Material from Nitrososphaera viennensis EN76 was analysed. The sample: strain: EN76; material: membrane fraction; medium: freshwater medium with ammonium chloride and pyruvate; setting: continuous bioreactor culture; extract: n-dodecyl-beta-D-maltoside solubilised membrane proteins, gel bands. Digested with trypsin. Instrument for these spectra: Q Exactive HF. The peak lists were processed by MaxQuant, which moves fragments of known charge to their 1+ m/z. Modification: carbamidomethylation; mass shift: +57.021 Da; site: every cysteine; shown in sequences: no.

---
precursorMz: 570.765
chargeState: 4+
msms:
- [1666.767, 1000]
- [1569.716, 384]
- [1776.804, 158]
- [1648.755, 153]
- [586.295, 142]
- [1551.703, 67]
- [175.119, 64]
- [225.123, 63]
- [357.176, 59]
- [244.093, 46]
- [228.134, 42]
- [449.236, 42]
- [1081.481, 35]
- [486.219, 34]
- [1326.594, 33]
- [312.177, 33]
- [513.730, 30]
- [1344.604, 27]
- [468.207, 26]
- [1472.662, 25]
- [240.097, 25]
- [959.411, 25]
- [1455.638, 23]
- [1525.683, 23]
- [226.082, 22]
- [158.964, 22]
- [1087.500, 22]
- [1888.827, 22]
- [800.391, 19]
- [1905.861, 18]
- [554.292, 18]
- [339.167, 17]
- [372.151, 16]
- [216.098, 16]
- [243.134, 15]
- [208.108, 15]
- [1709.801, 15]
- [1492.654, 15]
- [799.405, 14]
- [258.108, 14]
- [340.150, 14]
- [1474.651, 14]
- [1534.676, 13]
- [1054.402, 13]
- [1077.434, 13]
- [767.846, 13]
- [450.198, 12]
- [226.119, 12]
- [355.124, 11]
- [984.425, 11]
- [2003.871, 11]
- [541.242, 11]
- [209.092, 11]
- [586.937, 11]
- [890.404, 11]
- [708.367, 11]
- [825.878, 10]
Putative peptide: [Acetyl]-SLNEQPPQEQKEEDHHHR
How sure: 99%
Other possibilities: nothing close
Modifications: acetylation on the N-terminus
Calculated mass: 2279.0315 Da
Cleavages seen: 13 of 17
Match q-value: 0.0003
Protein: ABC uptake transporter, ATP-binding protein (NVIE_024160, A0A060HT69)
Protein's organism: Nitrososphaera viennensis
Order not fixed by the main ion series: S1-L2, E9-Q10, E12-D14
Explained peaks:
- 175.119: y1
- 216.098: internal NE-28
- 225.123: y3(2+)
- 226.082: internal NE-18
- 226.119: internal QP
- 228.134: internal LN
- 240.097: internal EQ-18
- 243.134: b2
- 244.093: internal NE
- 258.108: internal EQ
- 312.177: y2
- 339.167: b3-18
- 340.150: b3-17
- 357.176: b3
- 372.151: internal NEQ
- 449.236: y3
- 468.207: b4-18
- 486.219: b4
- 586.295: y4
- 708.367: internal PPQEQK
- 959.411: y7
- 1087.500: y8
- 1326.594: y10-18
- 1344.604: y10
- 1455.638: y11-17
- 1472.662: y11
- 1551.703: y12-18
- 1569.716: y12
- 1648.755: y13-18
- 1666.767: y13
- 1776.804: y14-18
- 1905.861: y15-18